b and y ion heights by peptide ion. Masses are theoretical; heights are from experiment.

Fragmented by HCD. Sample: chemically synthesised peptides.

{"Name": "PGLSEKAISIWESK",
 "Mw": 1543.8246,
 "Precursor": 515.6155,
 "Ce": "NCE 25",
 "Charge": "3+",
 "mzs": [147.113, 155.081, 234.145, 268.166, 275.137, 306.671, 331.679, 342.190, 355.198, 363.187, 375.195, 398.732, 431.737, 442.248, 467.256, 484.240, 498.790, 531.303, 549.267, 591.830, 595.824, 612.335, 639.340, 656.351, 662.351, 683.372, 695.882, 699.867, 724.393, 749.383, 796.456, 862.467, 883.488, 933.504, 996.572, 1061.599, 1182.652, 1190.642],
 "intensities": [8, 20, 51, 11, 1, 4, 3, 31, 5, 7, 3, 30, 6, 6, 2, 14, 7, 6, 40, 5, 4, 23, 30, 21, 20, 20, 30, 4, 100, 82, 6, 22, 6, 14, 5, 1, 1, 1],
 "label": ["y(1)", "b(2)", "y(2)", "b(3)", "y(4)++", "b(6)++", "y(5)++", "b(7)++", "b(4)", "y(3)", "y(6)++", "b(8)++", "y(7)++", "b(9)++", "y(8)++", "b(5)", "b(10)++", "y(9)++", "y(4)", "b(11)++", "y(10)++", "b(6)", "y(11)++", "b(12)++", "y(5)", "b(7)", "y(12)++", "b(13)++", "y(13)++", "y(6)", "b(8)", "y(7)", "b(9)", "y(8)", "b(10)", "y(9)", "b(11)", "y(10)"]}

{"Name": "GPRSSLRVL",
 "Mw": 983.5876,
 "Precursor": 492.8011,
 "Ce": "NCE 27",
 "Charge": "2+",
 "mzs": [132.102, 155.081, 231.170, 311.183, 377.720, 415.764, 427.254, 500.355, 587.388, 598.331, 674.420],
 "intensities": [16, 6, 18, 12, 100, 10, 49, 9, 8, 14, 44],
 "label": ["y(1)", "b(2)", "y(2)", "b(3)", "b(7)++", "y(7)++", "b(8)++", "y(4)", "y(5)", "b(6)", "y(6)"]}

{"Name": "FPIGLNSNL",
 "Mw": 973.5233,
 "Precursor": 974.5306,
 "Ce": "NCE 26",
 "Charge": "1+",
 "mzs": [245.128, 246.145, 333.177, 358.213, 415.234, 447.220, 528.318, 560.304, 617.325, 642.361, 729.393, 730.409, 827.462, 843.436],
 "intensities": [22, 6, 8, 16, 37, 16, 86, 14, 62, 100, 56, 22, 83, 68],
 "label": ["b(2)", "y(2)", "y(3)", "b(3)", "b(4)", "y(4)", "b(5)", "y(5)", "y(6)", "b(6)", "b(7)", "y(7)", "y(8)", "b(8)"]}

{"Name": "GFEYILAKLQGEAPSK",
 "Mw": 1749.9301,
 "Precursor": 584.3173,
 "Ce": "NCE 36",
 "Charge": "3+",
 "mzs": [147.113, 205.097, 234.145, 331.198, 334.140, 402.235, 479.272, 497.203, 514.790, 531.277, 571.332, 588.299, 627.874, 709.406, 716.357, 773.927, 794.408, 829.441, 957.536, 1028.573, 1141.658, 1254.742],
 "intensities": [19, 90, 19, 100, 41, 41, 39, 8, 39, 7, 44, 53, 24, 12, 38, 5, 8, 77, 32, 44, 27, 2],
 "label": ["y(1)", "b(2)", "y(2)", "y(3)", "b(3)", "y(4)", "y(9)++", "b(4)", "y(10)++", "y(5)", "y(11)++", "y(6)", "y(12)++", "y(13)++", "y(7)", "y(14)++", "b(7)", "y(8)", "y(9)", "y(10)", "y(11)", "y(12)"]}

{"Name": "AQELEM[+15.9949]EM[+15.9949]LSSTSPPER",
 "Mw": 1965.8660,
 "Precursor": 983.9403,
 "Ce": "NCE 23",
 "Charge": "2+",
 "mzs": [175.119, 200.103, 329.146, 401.214, 442.230, 498.267, 571.272, 585.299, 686.347, 698.808, 718.308, 763.329, 773.379, 819.871, 847.350, 860.411, 884.392, 948.422, 973.495, 994.386, 1107.470, 1120.530, 1194.502, 1249.573, 1281.534, 1382.581, 1396.608, 1469.613, 1525.651, 1638.735, 1767.778, 1792.762],
 "intensities": [4, 6, 12, 7, 7, 100, 6, 26, 10, 1, 5, 2, 25, 7, 6, 25, 14, 2, 12, 7, 17, 9, 13, 11, 4, 6, 15, 21, 16, 5, 4, 2],
 "label": ["y(1)", "b(2)", "b(3)", "y(3)", "b(4)", "y(4)", "b(5)", "y(5)", "y(6)", "y(12)++", "b(6)", "y(13)++", "y(7)", "y(14)++", "b(7)", "y(8)", "y(15)++", "y(16)++", "y(9)", "b(8)", "b(9)", "y(10)", "b(10)", "y(11)", "b(11)", "b(12)", "y(12)", "b(13)", "y(13)", "y(14)", "y(15)", "b(16)"]}

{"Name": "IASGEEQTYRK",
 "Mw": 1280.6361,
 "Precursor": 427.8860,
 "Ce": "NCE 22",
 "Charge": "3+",
 "mzs": [147.113, 185.128, 272.160, 303.214, 348.195, 412.717, 458.225, 466.277, 477.238, 505.749, 549.265, 584.783, 587.267, 695.383, 824.426, 953.469, 1010.490],
 "intensities": [1, 12, 1, 1, 1, 1, 1, 1, 1, 6, 100, 78, 1, 1, 1, 1, 1],
 "label": ["y(1)", "b(2)", "b(3)", "y(2)", "y(5)++", "y(6)++", "b(5)", "y(3)", "y(7)++", "y(8)++", "y(9)++", "y(10)++", "b(6)", "y(5)", "y(6)", "y(7)", "y(8)"]}

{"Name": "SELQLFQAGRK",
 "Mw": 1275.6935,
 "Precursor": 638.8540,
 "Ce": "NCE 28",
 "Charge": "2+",
 "mzs": [147.113, 217.082, 330.166, 360.235, 431.272, 458.225, 474.275, 530.817, 559.331, 571.309, 706.399, 718.377, 819.484, 947.542, 1130.595],
 "intensities": [70, 84, 35, 17, 20, 42, 39, 100, 37, 25, 97, 20, 84, 56, 19],
 "label": ["y(1)", "b(2)", "b(3)", "y(3)", "y(4)", "b(4)", "y(8)++", "y(9)++", "y(5)", "b(5)", "y(6)", "b(6)", "y(7)", "y(8)", "b(10)"]}